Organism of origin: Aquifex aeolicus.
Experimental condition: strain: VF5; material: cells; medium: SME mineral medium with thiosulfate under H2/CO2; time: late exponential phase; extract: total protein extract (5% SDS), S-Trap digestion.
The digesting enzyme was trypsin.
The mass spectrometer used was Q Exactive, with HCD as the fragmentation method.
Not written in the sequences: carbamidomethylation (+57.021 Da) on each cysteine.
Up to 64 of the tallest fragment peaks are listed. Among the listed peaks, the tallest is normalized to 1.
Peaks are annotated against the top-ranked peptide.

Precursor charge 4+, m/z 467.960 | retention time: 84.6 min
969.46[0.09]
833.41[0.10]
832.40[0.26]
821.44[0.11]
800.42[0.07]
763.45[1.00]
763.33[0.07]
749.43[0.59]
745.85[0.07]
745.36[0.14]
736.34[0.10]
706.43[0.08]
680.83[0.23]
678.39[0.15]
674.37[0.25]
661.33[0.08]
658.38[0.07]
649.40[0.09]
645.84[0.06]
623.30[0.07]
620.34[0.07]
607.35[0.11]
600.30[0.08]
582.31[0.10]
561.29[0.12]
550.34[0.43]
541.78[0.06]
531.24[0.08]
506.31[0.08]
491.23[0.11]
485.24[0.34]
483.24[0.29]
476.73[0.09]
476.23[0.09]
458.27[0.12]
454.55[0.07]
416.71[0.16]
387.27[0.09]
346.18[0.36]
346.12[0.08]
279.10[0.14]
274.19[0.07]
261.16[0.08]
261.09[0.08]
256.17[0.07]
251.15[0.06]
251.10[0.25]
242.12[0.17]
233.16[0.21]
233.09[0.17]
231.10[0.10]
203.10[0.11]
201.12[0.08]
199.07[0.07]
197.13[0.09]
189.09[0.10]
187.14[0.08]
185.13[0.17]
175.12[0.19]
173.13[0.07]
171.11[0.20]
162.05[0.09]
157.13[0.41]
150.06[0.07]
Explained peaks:
175.12	y1 +R
346.18	y4 +GGG
483.24	y5 +H
242.12	y5++
582.31	y6 +V
832.40	y8 +SY
416.71	y8++
969.46	y9 +H
485.24	y9++
541.78	y10++ +L
623.30	y11++ +Y
680.83	y12++ +D
745.36	y13++ +E
279.10	b2 +YD
476.23	y9-H2O++
736.34	y13-H2O++
261.09	b2-H2O
251.10	a2
346.12	int(DTE)
476.73	y9-H2O++ 13C
Best candidate: YDTEDYLHSYVHGGGR
Probability correct: 99%
Alternative assignments: none in contention
Mods: none | Formula: C82H113N23O28 | Theoretical neutral mass: 1867.8125 Da | Intensity explained: 34% | Backbone bonds with an ion: 11 of 15 | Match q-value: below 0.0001 | Protein: Elongation factor Ts (tsf, O66930) | Residues: 155-170 | Residues the ladder does not order: Y1-D2, S9-Y10
Probably co-isolated: GLGGVYLVR (2+), giving b2 171.11, y2 274.19, y3 387.27, y4 550.34, y5 649.40, y6 706.43